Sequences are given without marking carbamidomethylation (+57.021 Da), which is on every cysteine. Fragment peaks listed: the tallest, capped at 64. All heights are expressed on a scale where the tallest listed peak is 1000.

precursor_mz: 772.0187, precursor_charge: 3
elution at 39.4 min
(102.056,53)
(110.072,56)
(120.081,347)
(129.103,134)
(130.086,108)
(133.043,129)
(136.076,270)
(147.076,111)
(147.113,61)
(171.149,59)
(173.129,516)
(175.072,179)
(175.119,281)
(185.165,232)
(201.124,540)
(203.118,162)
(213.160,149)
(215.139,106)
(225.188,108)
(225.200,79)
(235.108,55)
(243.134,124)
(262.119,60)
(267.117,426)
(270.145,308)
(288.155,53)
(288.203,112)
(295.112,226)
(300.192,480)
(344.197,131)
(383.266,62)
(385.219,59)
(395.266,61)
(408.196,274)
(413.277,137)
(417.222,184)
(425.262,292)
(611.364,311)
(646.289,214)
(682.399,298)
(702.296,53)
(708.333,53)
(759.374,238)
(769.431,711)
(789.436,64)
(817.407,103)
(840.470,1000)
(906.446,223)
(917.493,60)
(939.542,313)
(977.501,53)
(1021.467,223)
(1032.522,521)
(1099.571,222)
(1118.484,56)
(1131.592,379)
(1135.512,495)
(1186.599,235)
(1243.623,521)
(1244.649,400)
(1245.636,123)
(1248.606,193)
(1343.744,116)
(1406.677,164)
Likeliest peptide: SSIEDDFNYGSCVASASVHIR [high, 99%]
Mods: only the fixed ones; Precursor mass error: +0.5 ppm; Explained intensity: 52%; Residues whose order the peaks leave open: E4-N8, S17-V18
Peaks accounted for: 102.056 = imm E, 110.072 = imm H, 120.081 = imm F, 133.043 = imm C(cam), 136.076 = imm Y, 147.076 = a2, 173.129 = internal SI-CO, 175.072 = b2, 175.119 = y1, 201.124 = internal SI, 215.139 = internal IE-CO, 243.134 = internal IE, 262.119 = internal FN, 270.145 = b3-H2O, 288.155 = b3, 288.203 = y2, 385.219 = y7 2+, 425.262 = y3, 611.364 = y5, 682.399 = y6, 769.431 = y7, 840.470 = y8, 939.542 = y9, 1099.571 = y10, 1186.599 = y11, 1243.623 = y12, 1406.677 = y13

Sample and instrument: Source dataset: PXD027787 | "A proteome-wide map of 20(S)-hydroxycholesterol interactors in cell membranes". The sample material stems from Mus musculus. Recorded for this sample: strain: NIH3T3; material: cell lysate; extract: biotinylated 20(S)-hydroxycholesterol probe pulldown. Proteolytic enzyme: trypsin. Fragmentation: HCD.